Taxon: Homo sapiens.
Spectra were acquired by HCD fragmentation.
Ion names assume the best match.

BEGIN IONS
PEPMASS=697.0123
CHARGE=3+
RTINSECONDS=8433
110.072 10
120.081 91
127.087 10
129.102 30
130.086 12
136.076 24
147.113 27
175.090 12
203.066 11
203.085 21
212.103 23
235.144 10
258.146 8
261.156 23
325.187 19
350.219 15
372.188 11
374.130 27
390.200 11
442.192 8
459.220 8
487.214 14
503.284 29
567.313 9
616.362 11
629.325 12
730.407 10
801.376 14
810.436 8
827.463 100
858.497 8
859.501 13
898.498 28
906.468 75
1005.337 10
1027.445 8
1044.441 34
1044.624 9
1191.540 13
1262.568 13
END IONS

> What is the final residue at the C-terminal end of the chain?
The residue is lysine (K).

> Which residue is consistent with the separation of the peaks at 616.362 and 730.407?
It works out to 114.045, which fits asparagine (N) (residue mass 114.043).

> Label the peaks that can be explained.
147.113: y1, 261.156: y2, 390.200: y3, 503.284: y4, 616.362: y5, 730.407: y6, 827.463: y7, 898.498: y8, 629.325: b6, 801.376: b8, 1191.540: b12, 1262.568: b13, 129.102: y1-18, 130.086: y1-17, 372.188: y3-18, 810.436: y7-17, 1027.445: b11-17, 212.103: PN internal, 325.187: PNI internal, 567.313: PNILE internal, 120.081: imm. F

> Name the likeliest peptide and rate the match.
KDATNVGDEGGFAPNILENK
Est. probability: 99%

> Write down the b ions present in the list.
b6, b8, b12 and b13.

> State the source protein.
Alpha-enolase (ENO1, P06733), residues 202 to 221.

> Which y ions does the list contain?
y1, y2, y3, y4, y5, y6, y7 and y8.